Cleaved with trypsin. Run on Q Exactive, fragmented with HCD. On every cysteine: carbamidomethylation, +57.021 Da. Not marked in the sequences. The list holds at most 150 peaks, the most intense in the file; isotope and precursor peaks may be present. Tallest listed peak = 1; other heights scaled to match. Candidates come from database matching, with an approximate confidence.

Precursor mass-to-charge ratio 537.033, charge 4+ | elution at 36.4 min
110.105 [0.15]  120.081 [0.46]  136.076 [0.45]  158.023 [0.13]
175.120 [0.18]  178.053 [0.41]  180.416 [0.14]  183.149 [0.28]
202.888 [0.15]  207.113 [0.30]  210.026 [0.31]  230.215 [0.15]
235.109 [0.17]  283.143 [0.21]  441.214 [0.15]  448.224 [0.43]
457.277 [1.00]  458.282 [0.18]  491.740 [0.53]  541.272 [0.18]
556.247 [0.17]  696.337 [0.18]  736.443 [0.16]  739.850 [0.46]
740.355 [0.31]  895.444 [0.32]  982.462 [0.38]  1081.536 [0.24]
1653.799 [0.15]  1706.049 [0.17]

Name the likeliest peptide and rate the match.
{"KATGVPISFYVSPNKDEHR": 0.99}

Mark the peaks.
175.120 y1 +R | 441.214 y3 +EH | 556.247 y4 +D | 895.444 y7 +PNK | 448.224 y7++ | 982.462 y8 +S | 491.740 y8++ | 1081.536 y9 +V | 541.272 y9++ | 696.337 y11++ +FY | 739.850 y12++ +S | 457.277 b5 | 736.443 b8-H2O | 207.113 internal SF-CO | 235.109 internal SF | 120.081 imm F | 136.076 imm Y | 458.282 b5 iso1 | 740.355 y12++ iso1

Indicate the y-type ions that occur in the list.
y1, y3, y4, y7, y8, y9, y11 and y12.

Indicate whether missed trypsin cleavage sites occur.
Cleavage did not occur after K1 and K15; the total is 2.

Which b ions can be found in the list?
b5.

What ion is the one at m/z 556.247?
For m/z 556.247, the assignment is y4: the last 4 residues (DEHR), charge 1+.